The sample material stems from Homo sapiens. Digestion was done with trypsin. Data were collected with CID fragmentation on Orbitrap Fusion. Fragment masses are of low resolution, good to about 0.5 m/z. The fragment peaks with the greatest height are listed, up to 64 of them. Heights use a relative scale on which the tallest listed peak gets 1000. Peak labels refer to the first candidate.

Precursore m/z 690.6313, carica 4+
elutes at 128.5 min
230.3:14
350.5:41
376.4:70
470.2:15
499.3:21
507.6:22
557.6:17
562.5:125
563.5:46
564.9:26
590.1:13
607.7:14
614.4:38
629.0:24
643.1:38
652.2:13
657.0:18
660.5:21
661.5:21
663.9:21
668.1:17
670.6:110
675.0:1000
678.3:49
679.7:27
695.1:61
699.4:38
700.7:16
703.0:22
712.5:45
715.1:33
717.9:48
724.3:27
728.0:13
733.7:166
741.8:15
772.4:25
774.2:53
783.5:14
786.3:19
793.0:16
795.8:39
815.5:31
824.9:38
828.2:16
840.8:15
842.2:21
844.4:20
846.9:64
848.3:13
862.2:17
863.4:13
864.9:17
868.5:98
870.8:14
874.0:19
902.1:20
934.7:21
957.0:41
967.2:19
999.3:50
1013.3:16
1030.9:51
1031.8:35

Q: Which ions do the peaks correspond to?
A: y1 +K(+229.16) (376.4), y2 +W (562.5), y3 +H (699.4), y3^2+ (350.5), y9^2+ (663.9), b4 (678.3), b10^2+ (774.2), b16^3+ (733.7)

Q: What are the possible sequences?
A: (+229.16)-AM(+15.99)DDGVK(+229.16)ELLTVGQEHWK(+229.16)
Conf.: high

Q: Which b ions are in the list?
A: b4, b10 and b16.

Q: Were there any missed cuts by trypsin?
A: missed=1; after K7.

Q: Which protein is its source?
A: Sorting nexin-9 (SNX9, Q9Y5X1), residues 408 to 425.

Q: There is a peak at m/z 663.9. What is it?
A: At m/z 663.9: y9^2+, corresponding to the last 9 residues (LTVGQEHWK), charge 2+.